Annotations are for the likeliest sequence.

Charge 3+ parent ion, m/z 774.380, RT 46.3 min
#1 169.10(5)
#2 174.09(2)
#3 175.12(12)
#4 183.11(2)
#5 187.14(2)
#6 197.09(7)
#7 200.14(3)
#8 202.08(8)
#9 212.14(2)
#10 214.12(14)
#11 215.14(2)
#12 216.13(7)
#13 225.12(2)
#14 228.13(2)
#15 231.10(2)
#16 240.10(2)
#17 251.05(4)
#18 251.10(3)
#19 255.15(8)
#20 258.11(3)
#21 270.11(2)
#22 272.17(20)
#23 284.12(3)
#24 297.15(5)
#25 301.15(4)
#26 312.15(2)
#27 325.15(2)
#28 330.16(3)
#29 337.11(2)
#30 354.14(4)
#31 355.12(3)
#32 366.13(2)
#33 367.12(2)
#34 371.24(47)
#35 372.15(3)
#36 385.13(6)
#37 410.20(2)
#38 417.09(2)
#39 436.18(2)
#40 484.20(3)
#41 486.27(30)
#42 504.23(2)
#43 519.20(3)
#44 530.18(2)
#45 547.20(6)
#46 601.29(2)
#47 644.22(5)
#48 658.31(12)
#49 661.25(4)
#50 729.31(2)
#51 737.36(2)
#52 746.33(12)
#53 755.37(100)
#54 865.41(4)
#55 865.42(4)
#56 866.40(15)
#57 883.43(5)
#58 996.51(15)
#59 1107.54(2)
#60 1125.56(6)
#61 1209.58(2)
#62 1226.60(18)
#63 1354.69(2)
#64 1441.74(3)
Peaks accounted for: y1 +R 175.12, y2 +P 272.17, y3 +V 371.24, y4 +D 486.27, y5 +D 601.29, y6 +G 658.31, y7 +P 755.37, y8 +Q 883.43, y9 +I 996.51, y10 +E 1125.56, y11 +T 1226.60, y12 +K 1354.69, y13 +S 1441.74, b2 +VN 214.12, b3 +S 301.15, y2-NH3 255.15, y7-H2O 737.36, y8-H2O 865.42, y8-NH3 866.40, y10-H2O 1107.54, y11-NH3 1209.58, b2-NH3 197.09, b3-NH3 284.12, int NS-CO 174.09, int TI-CO 187.14, int NS 202.08, int TI 215.14, int SK 216.13, int TE 231.10, int YS 251.10, int DVP 312.15, int TID 330.16, int DYS 366.13, int PGDD 385.13, int PGDDV 484.20
Rank 1: VNSSTIDYSKTEIQPGDDVPR
Confidence: high, 99%
Also possible: none
Calculated mass: 2320.1183 Da | Matched intensity: 80% | Protein: tRNA uridine 5-carboxymethylaminomethyl modification enzyme MnmG (gidA, A0A0B6AUX7) | Location: 206-226 | Species: Priestia megaterium | Order taken from the database: V1-N2, S4-Y8

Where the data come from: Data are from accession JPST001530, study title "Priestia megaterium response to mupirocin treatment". Sample: Priestia megaterium NBRC 15308 = ATCC 14581. Digestion was done with trypsin. Instrument | Q Exactive.